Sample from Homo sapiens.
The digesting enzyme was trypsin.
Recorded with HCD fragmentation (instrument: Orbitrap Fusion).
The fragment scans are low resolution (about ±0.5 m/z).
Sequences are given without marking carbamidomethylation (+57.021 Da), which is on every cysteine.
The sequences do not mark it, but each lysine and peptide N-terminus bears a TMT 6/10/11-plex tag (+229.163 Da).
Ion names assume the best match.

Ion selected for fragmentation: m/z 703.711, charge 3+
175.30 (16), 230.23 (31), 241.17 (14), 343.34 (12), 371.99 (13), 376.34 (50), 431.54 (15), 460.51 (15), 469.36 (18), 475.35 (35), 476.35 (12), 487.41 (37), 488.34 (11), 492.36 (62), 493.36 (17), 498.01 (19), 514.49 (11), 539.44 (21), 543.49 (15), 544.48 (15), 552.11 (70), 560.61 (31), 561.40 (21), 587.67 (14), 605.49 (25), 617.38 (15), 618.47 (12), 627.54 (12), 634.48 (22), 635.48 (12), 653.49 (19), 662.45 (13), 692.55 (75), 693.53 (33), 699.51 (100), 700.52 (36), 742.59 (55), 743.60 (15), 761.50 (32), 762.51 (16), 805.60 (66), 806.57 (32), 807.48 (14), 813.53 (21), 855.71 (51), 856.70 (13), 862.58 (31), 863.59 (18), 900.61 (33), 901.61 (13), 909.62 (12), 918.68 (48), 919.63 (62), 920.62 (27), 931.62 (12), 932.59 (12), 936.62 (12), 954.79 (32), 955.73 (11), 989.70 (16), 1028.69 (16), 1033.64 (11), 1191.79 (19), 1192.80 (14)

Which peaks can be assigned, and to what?
175.30  y1 +R
492.36  y4 +PGY
605.49  y5 +L
692.55  y6 +S
805.60  y7 +L
918.68  y8 +L
989.70  y9 +A
855.71  y16++
343.34  b1 +L
487.41  b3 +GS
699.51  b5 +PD
862.58  b6 +Y
919.63  b7 +G
1033.64  b8 +N
1191.79  b10 +SA
475.35  y4-NH3
469.36  b3-H2O
552.11  b9-H2O++
476.35  y4-NH3 isotope
488.34  b3 isotope
493.36  y4 isotope
693.53  y6 isotope
700.52  b5 isotope
806.57  y7 isotope
863.59  b6 isotope
920.62  b7 isotope
1192.80  b10 isotope

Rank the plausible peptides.
LGSPDYGNSALLSLPGYR
Match probability: 99%

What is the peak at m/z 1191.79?
The peak at m/z 1191.79 belongs to b10, i.e. the first 10 residues (LGSPDYGNSA), charge 1+.